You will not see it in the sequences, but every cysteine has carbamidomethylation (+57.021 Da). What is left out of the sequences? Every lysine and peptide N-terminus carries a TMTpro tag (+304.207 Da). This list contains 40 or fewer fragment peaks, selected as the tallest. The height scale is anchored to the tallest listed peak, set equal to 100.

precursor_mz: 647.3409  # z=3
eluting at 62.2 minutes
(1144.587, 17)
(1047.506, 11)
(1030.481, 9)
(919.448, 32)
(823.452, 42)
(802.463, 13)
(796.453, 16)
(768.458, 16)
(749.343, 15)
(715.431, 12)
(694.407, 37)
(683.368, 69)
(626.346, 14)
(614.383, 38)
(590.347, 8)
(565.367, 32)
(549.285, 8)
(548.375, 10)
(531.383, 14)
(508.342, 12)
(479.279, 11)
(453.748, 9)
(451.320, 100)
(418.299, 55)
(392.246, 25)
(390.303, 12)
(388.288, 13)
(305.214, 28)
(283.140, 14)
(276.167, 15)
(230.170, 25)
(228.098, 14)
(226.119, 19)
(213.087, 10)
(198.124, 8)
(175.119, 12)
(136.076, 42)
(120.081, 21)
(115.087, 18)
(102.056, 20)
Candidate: SSFGIPQGLTNEETR (0.99)
PTMs: only the fixed ones | Molecular formula: C77[13C]7H135N21[15N]2O29 | Precursor mass error: +1.9 ppm | Intensity explained: 37% | Bonds covered: 10 of 14 | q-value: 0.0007 | Observed mass: 1939.001 Da | Order not shown by the fragments: G8-L9, T10-E13
Peak annotations:
(1144.587, 17) "unknown"
(1047.506, 11) "y9"
(1030.481, 9) "y9-NH3"
(919.448, 32) "y8"
(823.452, 42) "unknown"
(802.463, 13) "unknown"
(796.453, 16) "b5"
(768.458, 16) "a5"
(749.343, 15) "y6"
(715.431, 12) "unknown"
(694.407, 37) "unknown"
(683.368, 69) "b4"
(626.346, 14) "b3"
(614.383, 38) "unknown"
(590.347, 8) "unknown"
(565.367, 32) "unknown"
(549.285, 8) "unknown"
(548.375, 10) "unknown"
(531.383, 14) "unknown"
(508.342, 12) "unknown"
(479.279, 11) "b2"
(453.748, 9) "unknown"
(451.320, 100) "unknown"
(418.299, 55) "unknown"
(392.246, 25) "b1"
(390.303, 12) "unknown"
(388.288, 13) "unknown"
(305.214, 28) "tag ion"
(283.140, 14) "PQG internal"
(276.167, 15) "y2"
(230.170, 25) "unknown"
(228.098, 14) "unknown"
(226.119, 19) "unknown"
(213.087, 10) "unknown"
(198.124, 8) "unknown"
(175.119, 12) "y1"
(136.076, 42) "unknown"
(120.081, 21) "imm F"
(115.087, 18) "unknown"
(102.056, 20) "imm E"

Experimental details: Material from Arabidopsis thaliana was analysed. Conditions of this sample: material: seedlings; medium: MS solid medium. For digestion, trypsin was used. The peptide ions were fragmented by HCD; the mass spectrometer was Q Exactive HF.